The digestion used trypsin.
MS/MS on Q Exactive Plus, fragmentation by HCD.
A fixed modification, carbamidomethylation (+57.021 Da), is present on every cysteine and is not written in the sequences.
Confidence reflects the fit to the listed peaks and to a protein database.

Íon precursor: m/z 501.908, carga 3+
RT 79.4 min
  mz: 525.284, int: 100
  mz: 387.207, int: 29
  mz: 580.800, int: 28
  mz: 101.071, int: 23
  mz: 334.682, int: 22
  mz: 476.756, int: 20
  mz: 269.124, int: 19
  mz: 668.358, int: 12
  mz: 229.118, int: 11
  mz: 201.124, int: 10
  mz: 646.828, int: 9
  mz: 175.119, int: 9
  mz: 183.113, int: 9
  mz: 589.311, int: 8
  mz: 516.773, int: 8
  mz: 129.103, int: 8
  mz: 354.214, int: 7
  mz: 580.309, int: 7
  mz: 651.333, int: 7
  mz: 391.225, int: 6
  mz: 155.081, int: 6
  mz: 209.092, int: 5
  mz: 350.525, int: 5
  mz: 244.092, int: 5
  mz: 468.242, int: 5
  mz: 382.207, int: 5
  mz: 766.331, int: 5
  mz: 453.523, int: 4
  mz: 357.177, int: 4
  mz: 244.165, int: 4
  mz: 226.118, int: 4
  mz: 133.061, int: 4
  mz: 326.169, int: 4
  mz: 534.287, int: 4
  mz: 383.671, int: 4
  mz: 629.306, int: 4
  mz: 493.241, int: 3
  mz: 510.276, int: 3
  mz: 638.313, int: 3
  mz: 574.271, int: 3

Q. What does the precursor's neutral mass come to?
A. Multiplying (m/z − 1.00728) by 3 gives a neutral mass of 1502.702 Da.

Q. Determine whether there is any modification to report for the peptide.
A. Reportable modification: yes; phosphorylation on S10.

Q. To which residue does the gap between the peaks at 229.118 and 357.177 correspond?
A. Measured gap 128.059 versus residue mass 128.059: a match to glutamine (Q).

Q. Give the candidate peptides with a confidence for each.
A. {"LDQPGNLPGS[Phospho]NRR": "high, 99%"}

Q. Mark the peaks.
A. 101.071 immonium Q, 155.081 int. PG, 175.119 y1, 201.124 a2, 226.118 int. QP, 229.118 b2, 244.092 int. DQ, 269.124 int. PGN, 334.682 y6-H3PO4²⁺, 357.177 b3, 382.207 int. PGNL, 383.671 y6²⁺, 391.225 y7-H3PO4²⁺, 476.756 y9-H3PO4²⁺, 493.241 b5-H2O, 525.284 y10-H3PO4²⁺, 574.271 y10²⁺, 589.311 y11-H3PO4²⁺, 646.828 y12-H3PO4²⁺, 668.358 y6-H3PO4, 766.331 y6

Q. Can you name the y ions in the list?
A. y1, y6 and y10.

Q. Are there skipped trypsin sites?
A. Cleavage did not occur after R12; the total is 1.

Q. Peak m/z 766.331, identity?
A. The identity of the m/z 766.331 peak is y6: the last 6 residues (PGSNRR), charge 1+.